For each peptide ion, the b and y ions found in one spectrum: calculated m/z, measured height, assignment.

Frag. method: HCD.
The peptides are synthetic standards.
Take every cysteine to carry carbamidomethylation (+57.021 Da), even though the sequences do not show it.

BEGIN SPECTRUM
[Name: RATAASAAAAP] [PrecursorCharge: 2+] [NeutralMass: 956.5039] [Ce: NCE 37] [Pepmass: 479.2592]
116.071 100 [y1],
700.374 58 [b8],
629.325 57 [y8],
771.411 47 [b9],
842.448 23 [b10],
187.108 22 [y2],
558.299 12 [b6],
350.690 8 [b8^2+],
471.267 3 [b5],
279.653 2 [b6^2+],
400.230 1 [b4]
END SPECTRUM

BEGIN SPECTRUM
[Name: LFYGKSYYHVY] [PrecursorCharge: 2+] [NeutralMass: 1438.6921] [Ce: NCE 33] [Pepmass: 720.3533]
261.160 100 [b2],
1022.498 62 [b8],
1016.484 58 [y8],
418.208 54 [y3],
1179.547 53 [y9],
580.282 28 [b9^2+],
831.367 28 [y6],
281.150 25 [y2],
581.272 25 [y4],
590.277 23 [y9^2+],
1159.557 18 [b9],
663.811 16 [y10^2+],
182.081 15 [y1],
744.335 14 [y5],
959.462 14 [y7],
508.745 12 [y8^2+],
859.435 12 [b7],
424.223 8 [b3],
1326.615 7 [y10],
696.372 6 [b6],
480.235 5 [y7^2+],
609.340 5 [b5],
481.245 4 [b4],
629.816 3 [b10^2+]
END SPECTRUM

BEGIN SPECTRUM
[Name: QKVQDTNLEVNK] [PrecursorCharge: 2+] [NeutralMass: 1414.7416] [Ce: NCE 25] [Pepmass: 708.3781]
700.362 100 [b6],
1159.595 29 [y10],
1060.527 21 [y9],
261.156 19 [y2],
356.229 12 [b3],
817.441 12 [y7],
932.468 12 [y8],
360.224 10 [y3],
644.349 9 [y11^2+],
489.267 7 [y4],
147.113 3 [y1],
257.161 3 [b2],
716.394 3 [y6],
578.304 1 [b10^2+],
599.315 1 [b5],
602.351 1 [y5]
END SPECTRUM

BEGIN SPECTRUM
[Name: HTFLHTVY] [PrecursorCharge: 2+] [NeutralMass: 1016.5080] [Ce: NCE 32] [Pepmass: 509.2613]
369.190 100 [b6^2+],
318.666 95 [b5^2+],
499.266 52 [b4],
239.114 34 [b2],
182.081 19 [y1],
636.325 17 [b5],
281.150 14 [y2],
418.724 10 [b7^2+],
386.182 9 [b3],
519.256 9 [y4],
737.373 7 [b6],
880.456 5 [y7],
779.409 3 [y6],
836.441 2 [b7]
END SPECTRUM

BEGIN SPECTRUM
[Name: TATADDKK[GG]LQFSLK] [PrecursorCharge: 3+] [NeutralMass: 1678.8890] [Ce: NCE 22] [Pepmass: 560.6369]
754.409 100 [y12^2+],
173.092 21 [b2],
703.886 18 [y11^2+],
668.367 9 [y10^2+],
789.928 8 [y13^2+],
610.854 4 [y9^2+],
274.140 3 [b3],
494.297 1 [y4],
553.340 1 [y8^2+],
622.356 1 [y5]
END SPECTRUM

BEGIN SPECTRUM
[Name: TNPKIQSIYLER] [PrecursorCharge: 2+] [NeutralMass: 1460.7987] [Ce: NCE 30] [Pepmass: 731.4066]
680.883 100 [y11^2+],
908.484 65 [y7],
1021.568 50 [y8],
441.246 33 [b4],
780.425 27 [y6],
554.330 17 [b5],
580.309 15 [y4],
175.119 10 [y1],
693.393 8 [y5],
417.246 6 [y3],
682.388 6 [b6],
304.162 5 [y2],
575.335 4 [y9^2+],
623.861 4 [y10^2+],
882.504 4 [b8],
1045.568 2 [b9],
769.420 1 [b7],
1158.652 1 [b10]
END SPECTRUM

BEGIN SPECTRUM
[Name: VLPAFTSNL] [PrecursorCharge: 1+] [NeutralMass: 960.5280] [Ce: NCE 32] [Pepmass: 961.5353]
749.383 100 [y7],
333.177 15 [y3],
310.213 14 [b3],
581.293 14 [y5],
213.160 13 [b2],
381.250 13 [b4],
434.225 11 [y4],
246.145 9 [y2],
528.318 9 [b5]
END SPECTRUM